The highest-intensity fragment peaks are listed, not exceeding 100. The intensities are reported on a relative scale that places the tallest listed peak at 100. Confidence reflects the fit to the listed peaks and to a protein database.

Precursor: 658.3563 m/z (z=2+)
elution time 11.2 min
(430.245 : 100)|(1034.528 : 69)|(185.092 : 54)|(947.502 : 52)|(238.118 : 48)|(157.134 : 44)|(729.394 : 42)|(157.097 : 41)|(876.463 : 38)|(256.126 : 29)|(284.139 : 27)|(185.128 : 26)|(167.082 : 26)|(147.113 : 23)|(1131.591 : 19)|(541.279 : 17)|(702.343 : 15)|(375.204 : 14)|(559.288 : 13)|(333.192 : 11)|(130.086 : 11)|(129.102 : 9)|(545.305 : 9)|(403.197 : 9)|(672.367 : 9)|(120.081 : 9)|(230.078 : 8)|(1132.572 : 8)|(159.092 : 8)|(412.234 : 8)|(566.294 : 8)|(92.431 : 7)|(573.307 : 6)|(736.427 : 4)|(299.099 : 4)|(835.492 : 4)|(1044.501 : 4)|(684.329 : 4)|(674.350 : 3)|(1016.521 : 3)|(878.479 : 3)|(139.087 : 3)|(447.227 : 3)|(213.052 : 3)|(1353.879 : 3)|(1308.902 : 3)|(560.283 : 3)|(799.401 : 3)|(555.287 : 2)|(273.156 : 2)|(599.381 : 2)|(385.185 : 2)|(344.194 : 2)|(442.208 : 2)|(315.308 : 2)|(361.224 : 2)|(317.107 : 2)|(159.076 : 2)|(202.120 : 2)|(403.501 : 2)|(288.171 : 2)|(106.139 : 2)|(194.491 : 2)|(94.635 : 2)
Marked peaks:
147.113	y1+ +K
333.192	y2+ +W
430.245	y3+ +P
559.288	y4+ +E
672.367	y5+ +L
729.394	y6+ +G
876.463	y7+ +F
947.502	y8+ +A
1034.528	y9+ +S
1131.591	y10+ +P
566.294	y10++
185.128	b2+ +LA
129.102	y1-H2O+
130.086	y1-NH3+
412.234	y3-H2O+
541.279	y4-H2O+
1016.521	y9-H2O+
157.134	a2+
157.097	int. PS-CO
159.076	int. SA
167.082	int. PS-H2O
185.092	int. PS
284.139	int. PW
403.197	int. PSAF
447.227	int. FGLE
573.307	int. PSAFGL
120.081	immonium F
159.092	immonium W
Ranked matches: {"LAPSAFGLEPWK": "almost certain, 99%"}
Modified residues: none; Calculated monoisotopic mass: 1314.6972 Da; Cleavages seen: 10 of 11; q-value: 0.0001; Protein: NADPH flavin oxidoreductase (frxA, V5SJG5); Protein positions: 39-50; Protein's organism: Helicobacter pylori; Stretches of unproven order: L1-A2

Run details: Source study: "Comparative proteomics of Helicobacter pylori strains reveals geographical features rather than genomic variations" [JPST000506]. Experimental condition: organism: Helicobacter pylori. The enzyme used for digestion was trypsin.